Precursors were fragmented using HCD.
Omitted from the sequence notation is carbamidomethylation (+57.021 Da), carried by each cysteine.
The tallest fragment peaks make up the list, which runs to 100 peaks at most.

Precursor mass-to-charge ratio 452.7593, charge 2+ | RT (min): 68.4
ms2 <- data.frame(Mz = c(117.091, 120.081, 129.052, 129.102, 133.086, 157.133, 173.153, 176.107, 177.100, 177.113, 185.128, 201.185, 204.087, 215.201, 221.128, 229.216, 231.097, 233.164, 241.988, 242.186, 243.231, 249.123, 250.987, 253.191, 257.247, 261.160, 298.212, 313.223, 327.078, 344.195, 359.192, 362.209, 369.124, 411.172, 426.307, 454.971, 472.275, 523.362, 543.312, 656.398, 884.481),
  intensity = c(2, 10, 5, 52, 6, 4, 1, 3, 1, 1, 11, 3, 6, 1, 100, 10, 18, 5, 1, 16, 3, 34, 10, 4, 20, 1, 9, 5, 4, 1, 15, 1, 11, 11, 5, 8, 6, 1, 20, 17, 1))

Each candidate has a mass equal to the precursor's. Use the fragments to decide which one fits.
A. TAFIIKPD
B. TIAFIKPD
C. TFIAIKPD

C; TFIAIKPD.

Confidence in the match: almost certain, 99%
Interpreted peaks: {"imm(F)": 120.081, "internal IA-CO": 157.133, "internal IA": 185.128, "a2": 221.128, "y2": 231.097, "internal FI-CO": 233.164, "internal IK": 242.186, "b2": 249.123, "internal FI": 261.160, "internal IAI": 298.212, "internal AIK": 313.223, "b3-H2O": 344.195, "y3": 359.192, "b3": 362.209, "internal IAIK": 426.307, "y4": 472.275, "y5": 543.312, "y6": 656.398}